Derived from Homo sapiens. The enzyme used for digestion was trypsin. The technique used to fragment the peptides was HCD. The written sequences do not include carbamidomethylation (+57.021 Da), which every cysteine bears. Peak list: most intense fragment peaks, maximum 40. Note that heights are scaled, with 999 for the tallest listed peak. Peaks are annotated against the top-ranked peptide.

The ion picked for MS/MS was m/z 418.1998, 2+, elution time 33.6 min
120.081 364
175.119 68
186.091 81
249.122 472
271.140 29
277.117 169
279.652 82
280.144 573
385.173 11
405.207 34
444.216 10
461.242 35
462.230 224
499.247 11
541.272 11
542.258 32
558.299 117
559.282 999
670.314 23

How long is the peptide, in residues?
A total of 7 residues.

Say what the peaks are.
120.081 imm. F
175.119 y1
249.122 a2
271.140 y5-18^2
277.117 b2
280.144 y5^2
385.173 internal-EPGT
405.207 y3
444.216 y4-18
462.230 y4
541.272 y5-18
542.258 y5-17
559.282 y5
670.314 y6-18

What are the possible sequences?
- FEPGTQ(+0.98)R (very strong)

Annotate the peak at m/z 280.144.
At m/z 280.144 the ion is y5^2, which denotes the last 5 residues (PGTQR), charge 2+.

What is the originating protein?
MOB kinase activator 3A (MOB3A, Q96BX8), residues 22 to 28; it is shared, with other genes numbering 2.

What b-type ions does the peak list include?
b2.

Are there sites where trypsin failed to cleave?
Zero missed sites.